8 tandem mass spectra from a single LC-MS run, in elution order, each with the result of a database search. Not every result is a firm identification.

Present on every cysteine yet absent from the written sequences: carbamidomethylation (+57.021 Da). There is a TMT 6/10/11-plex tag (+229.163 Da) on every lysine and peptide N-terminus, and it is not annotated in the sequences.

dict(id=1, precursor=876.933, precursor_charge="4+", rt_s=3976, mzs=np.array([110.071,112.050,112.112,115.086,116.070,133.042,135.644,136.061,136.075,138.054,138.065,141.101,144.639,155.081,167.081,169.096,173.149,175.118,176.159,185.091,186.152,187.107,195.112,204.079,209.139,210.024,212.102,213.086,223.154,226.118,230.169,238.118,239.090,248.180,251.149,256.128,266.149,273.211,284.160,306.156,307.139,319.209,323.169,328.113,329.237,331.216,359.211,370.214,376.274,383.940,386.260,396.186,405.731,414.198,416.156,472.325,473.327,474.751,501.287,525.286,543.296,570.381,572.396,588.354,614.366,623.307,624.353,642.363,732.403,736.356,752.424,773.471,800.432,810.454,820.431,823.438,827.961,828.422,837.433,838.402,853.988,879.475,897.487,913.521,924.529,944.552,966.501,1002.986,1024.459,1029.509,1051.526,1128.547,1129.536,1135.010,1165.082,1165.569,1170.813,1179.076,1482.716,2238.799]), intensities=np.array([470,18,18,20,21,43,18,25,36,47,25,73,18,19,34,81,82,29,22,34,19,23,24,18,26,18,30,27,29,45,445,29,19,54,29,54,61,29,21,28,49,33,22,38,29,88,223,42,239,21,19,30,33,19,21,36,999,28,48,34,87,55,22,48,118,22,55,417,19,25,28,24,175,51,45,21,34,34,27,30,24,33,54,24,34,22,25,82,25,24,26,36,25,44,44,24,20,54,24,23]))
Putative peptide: EPSVPASCAVSATYERSPS[+79.9663]PAHLPDDPK with an M+1 precursor
ID confidence: 40%
Could also be: EPSVPASCAVS[+79.9663]ATYERSPSPAHLPDDPK with an M+1 precursor, probability 15%; EPSVPASCAVSATYERS[+79.9663]PSPAHLPDDPK with an M+1 precursor, probability 15%; EPSVPASCAVSATY[+79.9663]ERSPSPAHLPDDPK with an M+1 precursor, probability 10%
Too few site-determining ions to place the modification firmly.
Assignments under the best match: 376.274 [y1+] | 473.327 [y2+] | 588.354 [y3+] | 800.432 [y5+] | 913.521 [y6+] | 1482.716 [y11+] | 359.211 [b1+] | 543.296 [b3+] | 642.363 [b4+] | 810.454 [b6+] | 897.487 [b7+] | 1128.547 [b9+] | 525.286 [b3-H2O+] | 624.353 [b4-H2O+] | 879.475 [b7-H2O+] | 1002.986 [b17-NH3++] | 1135.010 [b19-NH3++] | 331.216 [a1+] | 614.366 [a4+] | 141.101 [internal PA-CO] | 167.081 [internal PS-H2O] | 169.096 [internal PA] | 185.091 [internal PS] | 187.107 [internal SV] | 213.086 [internal PD] | 223.154 [internal HL-CO] | 238.118 [internal PAS-H2O] | 251.149 [internal HL] | 256.128 [internal PAS] | 266.149 [internal PSV-H2O] | 284.160 [internal PSV] | 306.156 [internal PAH] | 328.113 [internal PDD] | 416.156 [internal PASC] | 110.071 [Imm-H] | 133.042 [Imm-C(cam)] | 136.075 [Imm-Y] | 230.169 [cleaved tag]

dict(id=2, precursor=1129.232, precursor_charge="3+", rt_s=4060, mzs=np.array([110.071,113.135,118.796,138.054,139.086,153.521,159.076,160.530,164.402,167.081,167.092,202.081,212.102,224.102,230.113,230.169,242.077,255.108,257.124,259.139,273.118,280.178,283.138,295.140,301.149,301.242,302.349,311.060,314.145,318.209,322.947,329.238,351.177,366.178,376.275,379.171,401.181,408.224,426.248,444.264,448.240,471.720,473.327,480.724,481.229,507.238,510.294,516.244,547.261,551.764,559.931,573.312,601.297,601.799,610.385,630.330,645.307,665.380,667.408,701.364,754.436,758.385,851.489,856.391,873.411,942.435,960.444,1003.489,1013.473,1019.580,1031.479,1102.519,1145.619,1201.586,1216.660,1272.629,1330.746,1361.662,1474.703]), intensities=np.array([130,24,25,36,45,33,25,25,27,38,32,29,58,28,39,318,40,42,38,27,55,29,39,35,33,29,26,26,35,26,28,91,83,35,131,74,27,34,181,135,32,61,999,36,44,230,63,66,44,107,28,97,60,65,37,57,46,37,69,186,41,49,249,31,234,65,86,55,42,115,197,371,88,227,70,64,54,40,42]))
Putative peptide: VDEGAGDSAAVASGGAQTLALAGS[+79.9663]PAPSGHPK with an M+1 precursor
ID confidence: 99%
Assignments: 376.275 [y1+] | 473.327 [y2+] | 610.385 [y3+] | 667.408 [y4+] | 754.436 [y5+] | 851.489 [y6+] | 426.248 [y6++] | 1019.580 [y8+] | 510.294 [y8++] | 329.238 [b1+] | 444.264 [b2+] | 573.312 [b3+] | 630.330 [b4+] | 701.364 [b5+] | 758.385 [b6+] | 873.411 [b7+] | 960.444 [b8+] | 1031.479 [b9+] | 1102.519 [b10+] | 1201.586 [b11+] | 1272.629 [b12+] | 1145.619 [y10-H3PO4+] | 1216.660 [y11-H3PO4+] | 665.380 [y12-H3PO4++] | 942.435 [b8-H2O+] | 1013.473 [b9-H2O+] | 301.242 [a1+] | 1003.489 [a9+] | 159.076 [internal SA] | 202.081 [internal SGG] | 212.102 [internal QT-H2O] | 230.113 [internal QT] | 257.124 [internal GAQ] | 273.118 [internal ASGG] | 283.138 [internal AQT-H2O] | 301.149 [internal AQT] | 314.145 [internal GGAQ] | 379.171 [internal PSGH] | 547.261 [internal PAPSGH] | 110.071 [Imm-H] | 230.169 [cleaved tag]

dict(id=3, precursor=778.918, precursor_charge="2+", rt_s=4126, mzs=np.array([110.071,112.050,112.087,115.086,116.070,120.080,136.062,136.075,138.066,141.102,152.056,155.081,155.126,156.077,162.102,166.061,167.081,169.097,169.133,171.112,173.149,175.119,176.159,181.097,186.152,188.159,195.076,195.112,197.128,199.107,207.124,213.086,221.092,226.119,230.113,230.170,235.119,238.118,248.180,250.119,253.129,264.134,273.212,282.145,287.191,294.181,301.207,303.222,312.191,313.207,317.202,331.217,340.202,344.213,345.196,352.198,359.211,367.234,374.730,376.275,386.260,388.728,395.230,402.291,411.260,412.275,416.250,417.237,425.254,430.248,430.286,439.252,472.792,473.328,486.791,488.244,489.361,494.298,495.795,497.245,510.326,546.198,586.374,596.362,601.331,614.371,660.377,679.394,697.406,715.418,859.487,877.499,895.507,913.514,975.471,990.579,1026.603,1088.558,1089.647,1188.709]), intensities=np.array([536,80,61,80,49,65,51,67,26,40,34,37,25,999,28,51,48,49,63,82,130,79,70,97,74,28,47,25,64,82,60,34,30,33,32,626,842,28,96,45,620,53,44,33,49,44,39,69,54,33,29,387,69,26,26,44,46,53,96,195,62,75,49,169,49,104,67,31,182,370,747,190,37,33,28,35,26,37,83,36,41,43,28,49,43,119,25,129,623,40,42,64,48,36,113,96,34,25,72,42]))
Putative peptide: TVPSTPT[+79.9663]LVVPH
ID confidence: 55%
Could also be: TVPST[+79.9663]PTLVVPH, probability 40%
Too few site-determining ions to place the modification firmly.
Assignments under the best match: 156.077 [y1+] | 253.129 [y2+] | 352.198 [y3+] | 331.217 [b1+] | 430.286 [b2+] | 614.371 [b4+] | 715.418 [b5+] | 138.066 [y1-H2O+] | 235.119 [y2-H2O+] | 412.275 [b2-H2O+] | 596.362 [b4-H2O+] | 697.406 [b5-H2O+] | 895.507 [b7-H3PO4+] | 975.471 [b7-H2O+] | 1088.558 [b8-H2O+] | 303.222 [a1+] | 402.291 [a2+] | 586.374 [a4+] | 169.133 [internal VP-CO] | 171.112 [internal TP-CO] | 181.097 [internal TP-H2O] | 197.128 [internal VP] | 199.107 [internal TP] | 110.071 [Imm-H] | 230.170 [cleaved tag]

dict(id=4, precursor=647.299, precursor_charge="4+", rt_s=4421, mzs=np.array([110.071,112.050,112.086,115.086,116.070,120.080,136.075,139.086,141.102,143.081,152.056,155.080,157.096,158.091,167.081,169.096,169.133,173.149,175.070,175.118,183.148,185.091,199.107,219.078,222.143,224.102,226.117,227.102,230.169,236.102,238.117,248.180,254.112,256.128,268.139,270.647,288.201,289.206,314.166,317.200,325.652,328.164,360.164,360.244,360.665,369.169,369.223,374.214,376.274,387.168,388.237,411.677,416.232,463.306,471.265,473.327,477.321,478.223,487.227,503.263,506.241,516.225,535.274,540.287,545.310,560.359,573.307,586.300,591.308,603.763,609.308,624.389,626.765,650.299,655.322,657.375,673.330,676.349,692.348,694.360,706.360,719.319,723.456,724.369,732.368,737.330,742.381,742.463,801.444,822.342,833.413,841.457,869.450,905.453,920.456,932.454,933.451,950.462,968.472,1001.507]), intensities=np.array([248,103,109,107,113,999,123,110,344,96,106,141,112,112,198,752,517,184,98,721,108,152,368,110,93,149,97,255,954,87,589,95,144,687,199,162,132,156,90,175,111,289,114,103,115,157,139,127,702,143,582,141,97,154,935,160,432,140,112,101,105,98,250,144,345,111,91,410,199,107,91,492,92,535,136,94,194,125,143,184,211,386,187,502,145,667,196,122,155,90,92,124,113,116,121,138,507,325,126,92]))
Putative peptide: SAM[+15.9949]DSPVPASMFAPEPSS[+79.9663]PGAAR with an M+1 precursor
ID confidence: 98%
Assignments: 175.118 [y1+] | 374.214 [y4+] | 471.265 [y5+] | 822.342 [y8+] | 411.677 [y8++] | 317.200 [b1+] | 388.237 [b2+] | 535.274 [b3+] | 650.299 [b4+] | 737.330 [b5+] | 933.451 [b7+] | 158.091 [y1-NH3+] | 540.287 [y6-H3PO4+] | 270.647 [y6-H3PO4++] | 314.166 [y7-H3PO4++] | 724.369 [y8-H3PO4+] | 950.462 [y10-H3PO4+] | 586.300 [b4-CH4SO+] | 673.330 [b5-CH4SO+] | 719.319 [b5-H2O+] | 869.450 [b7-CH4SO+] | 289.206 [a1+] | 360.244 [a2+] | 905.453 [a7+] | 226.117 [internal PGA] | 238.117 [internal PAS-H2O] | 256.128 [internal PAS] | 387.168 [internal PASM] | 112.086 [Imm-R-NH3] | 120.080 [Imm-F] | 230.169 [cleaved tag]

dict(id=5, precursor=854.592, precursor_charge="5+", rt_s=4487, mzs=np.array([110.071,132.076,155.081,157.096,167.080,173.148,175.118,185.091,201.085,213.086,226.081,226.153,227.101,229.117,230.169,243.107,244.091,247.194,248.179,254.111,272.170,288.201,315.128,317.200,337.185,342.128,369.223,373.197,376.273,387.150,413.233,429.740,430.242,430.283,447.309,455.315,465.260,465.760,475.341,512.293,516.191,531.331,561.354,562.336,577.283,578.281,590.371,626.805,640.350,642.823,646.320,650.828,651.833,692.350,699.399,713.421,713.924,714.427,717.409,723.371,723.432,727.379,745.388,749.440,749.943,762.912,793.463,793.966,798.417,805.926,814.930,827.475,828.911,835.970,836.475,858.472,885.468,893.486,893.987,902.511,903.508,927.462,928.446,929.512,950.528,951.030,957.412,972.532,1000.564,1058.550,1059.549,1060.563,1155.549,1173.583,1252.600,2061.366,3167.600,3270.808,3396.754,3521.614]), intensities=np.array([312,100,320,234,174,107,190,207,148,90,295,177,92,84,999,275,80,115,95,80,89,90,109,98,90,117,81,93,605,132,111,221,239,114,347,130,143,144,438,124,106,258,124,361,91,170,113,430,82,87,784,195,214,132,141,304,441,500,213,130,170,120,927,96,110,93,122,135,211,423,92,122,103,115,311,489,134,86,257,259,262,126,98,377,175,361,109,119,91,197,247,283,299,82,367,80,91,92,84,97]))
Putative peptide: no confident match

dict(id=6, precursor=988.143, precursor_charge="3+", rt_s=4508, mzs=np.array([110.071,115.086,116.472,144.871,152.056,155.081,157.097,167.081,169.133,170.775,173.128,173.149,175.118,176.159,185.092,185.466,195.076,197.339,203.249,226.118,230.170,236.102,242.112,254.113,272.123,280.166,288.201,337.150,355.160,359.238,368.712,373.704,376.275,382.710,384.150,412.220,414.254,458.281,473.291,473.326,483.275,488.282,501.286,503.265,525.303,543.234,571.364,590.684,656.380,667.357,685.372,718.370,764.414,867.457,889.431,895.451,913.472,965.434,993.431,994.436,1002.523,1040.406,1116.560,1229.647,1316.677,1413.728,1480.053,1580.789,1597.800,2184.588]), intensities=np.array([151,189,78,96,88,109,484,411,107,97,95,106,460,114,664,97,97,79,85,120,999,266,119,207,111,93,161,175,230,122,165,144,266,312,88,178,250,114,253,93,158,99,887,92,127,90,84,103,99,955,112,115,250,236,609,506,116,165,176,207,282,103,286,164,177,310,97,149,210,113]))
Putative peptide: PSSPS[+79.9663]PMPSSTPSPSLNLGNTEEAIR
ID confidence: 95%
Assignments: 175.118 [y1+] | 288.201 [y2+] | 359.238 [y3+] | 488.282 [y4+] | 718.370 [y6+] | 889.431 [y8+] | 1002.523 [y9+] | 1116.560 [y10+] | 1229.647 [y11+] | 1316.677 [y12+] | 1413.728 [y13+] | 1597.800 [y15+] | 414.254 [b2+] | 501.286 [b3+] | 993.431 [b7+] | 1580.789 [y15-NH3+] | 483.275 [b3-H2O+] | 667.357 [b5-H3PO4+] | 764.414 [b6-H3PO4+] | 895.451 [b7-H3PO4+] | 473.291 [a3+] | 965.434 [a7+] | 157.097 [internal SP-CO] | 167.081 [internal SP-H2O] | 185.092 [internal SP] | 254.113 [internal SSP-H2O] | 272.123 [internal SSP] | 412.220 [internal PSLN] | 525.303 [internal PSLNL] | 230.170 [cleaved tag] | 994.436 [b7+ isotope]

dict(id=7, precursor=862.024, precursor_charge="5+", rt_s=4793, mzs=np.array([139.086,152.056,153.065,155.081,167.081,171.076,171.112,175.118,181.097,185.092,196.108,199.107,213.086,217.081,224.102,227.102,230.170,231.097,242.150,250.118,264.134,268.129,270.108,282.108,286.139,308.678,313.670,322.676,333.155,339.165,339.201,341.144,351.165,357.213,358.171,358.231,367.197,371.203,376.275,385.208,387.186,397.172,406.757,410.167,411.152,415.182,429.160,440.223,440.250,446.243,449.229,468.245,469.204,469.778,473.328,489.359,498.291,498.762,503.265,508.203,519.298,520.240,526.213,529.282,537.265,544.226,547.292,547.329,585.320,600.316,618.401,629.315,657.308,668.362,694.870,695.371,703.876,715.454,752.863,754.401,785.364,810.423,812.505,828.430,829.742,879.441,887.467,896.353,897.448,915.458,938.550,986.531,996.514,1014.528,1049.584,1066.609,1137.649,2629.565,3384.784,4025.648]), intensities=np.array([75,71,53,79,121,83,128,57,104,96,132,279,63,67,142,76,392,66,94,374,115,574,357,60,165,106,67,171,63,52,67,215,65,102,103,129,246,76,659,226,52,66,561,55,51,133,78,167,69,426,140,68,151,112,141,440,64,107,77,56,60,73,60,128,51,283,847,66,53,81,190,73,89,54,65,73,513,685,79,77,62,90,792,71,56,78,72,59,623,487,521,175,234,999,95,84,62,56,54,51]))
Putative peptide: TDTPPSSVPTSVISTPSTEEIQSETPGDAQGS[+79.9663]PPELK with an M+1 precursor
ID confidence: 85%
Could also be: TDTPPSSVPTSVISTPSTEEIQ[+0.9840]SETPGDAQGS[+79.9663]PPELK, probability 5%
Either deamidation, or the instrument picked a heavier isotope.
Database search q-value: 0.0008
Assignments under the best match: 376.275 [y1+] | 489.359 [y2+] | 618.401 [y3+] | 715.454 [y4+] | 358.231 [y4++] | 812.505 [y5+] | 406.757 [y5++] | 752.863 [y12++] | 446.243 [b2+] | 547.292 [b3+] | 828.430 [b6+] | 915.458 [b7+] | 1014.528 [b8+] | 938.550 [y7-H3PO4+] | 469.778 [y7-H3PO4++] | 1066.609 [y8-H3PO4+] | 1137.649 [y9-H3PO4+] | 703.876 [y12-H3PO4++] | 754.401 [y13-H3PO4++] | 529.282 [b3-H2O+] | 810.423 [b6-H2O+] | 897.448 [b7-H2O+] | 996.514 [b8-H2O+] | 519.298 [a3+] | 887.467 [a7+] | 986.531 [a8+] | 155.081 [internal PG] | 167.081 [internal PS-H2O] | 171.112 [internal TP-CO] | 181.097 [internal TP-H2O] | 185.092 [internal PS] | 199.107 [internal TP] | 213.086 [internal TE-H2O] | 217.081 [internal DT] | 227.102 [internal PE] | 231.097 [internal TE] | 242.150 [internal IQ] | 268.129 [internal PTS-H2O] | 270.108 [internal PGD] | 286.139 [internal PTS] | 341.144 [internal PGDA] | 385.208 [internal SVPT] | 387.186 [internal TPST] | 415.182 [internal PSTE] | 468.245 [internal PPSSV] | 469.204 [internal PGDAQ] | 498.291 [internal PTSVI] | 544.226 [internal PSTEE] | 585.320 [internal PTSVIS] | 657.308 [internal PSTEEI] | 230.170 [cleaved tag]

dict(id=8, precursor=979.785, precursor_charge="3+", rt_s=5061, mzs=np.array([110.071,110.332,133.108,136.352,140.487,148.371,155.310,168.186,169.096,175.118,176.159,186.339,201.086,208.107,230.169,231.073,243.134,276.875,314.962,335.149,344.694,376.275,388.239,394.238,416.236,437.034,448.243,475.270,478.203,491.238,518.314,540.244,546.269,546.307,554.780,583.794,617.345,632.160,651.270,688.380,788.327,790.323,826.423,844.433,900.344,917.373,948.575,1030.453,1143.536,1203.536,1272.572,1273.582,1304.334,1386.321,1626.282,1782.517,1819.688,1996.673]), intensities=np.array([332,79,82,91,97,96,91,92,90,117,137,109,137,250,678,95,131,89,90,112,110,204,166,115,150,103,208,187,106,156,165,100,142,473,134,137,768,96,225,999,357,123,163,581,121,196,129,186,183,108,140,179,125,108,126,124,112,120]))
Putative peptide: SASAAASS[+79.9663]PAGGGAEALELLEHCGVCR
ID confidence: 85%
Could also be: SASAAAS[+79.9663]SPAGGGAEALELLEHCGVCR, probability 10%
Too few site-determining ions to place the modification firmly.
Cleavage: one end was not made by the enzyme
Assignments under the best match: 175.118 [y1+] | 335.149 [y2+] | 491.238 [y4+] | 651.270 [y5+] | 788.327 [y6+] | 917.373 [y7+] | 1030.453 [y8+] | 1143.536 [y9+] | 1272.572 [y10+] | 388.239 [b2+] | 475.270 [b3+] | 546.307 [b4+] | 617.345 [b5+] | 688.380 [b6+] | 900.344 [y7-NH3+] | 844.433 [b8-H3PO4+] | 518.314 [a4+] | 169.096 [internal PA] | 201.086 [internal AE] | 243.134 [internal LE] | 110.071 [Imm-H] | 230.169 [cleaved tag] | 1273.582 [y10+ isotope]

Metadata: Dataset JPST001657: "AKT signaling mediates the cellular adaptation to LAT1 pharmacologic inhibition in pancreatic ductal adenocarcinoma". The specimen is from Homo sapiens. Cell lysates digested, labelled with tandem mass tags, phosphopeptides enriched by immobilized metal affinity chromatography (stepwise elution fractions); LC-MS/MS on a Q Exactive with MS2-based TMT quantitation. Proteins were proteolysed with trypsin. Instrument | Q Exactive.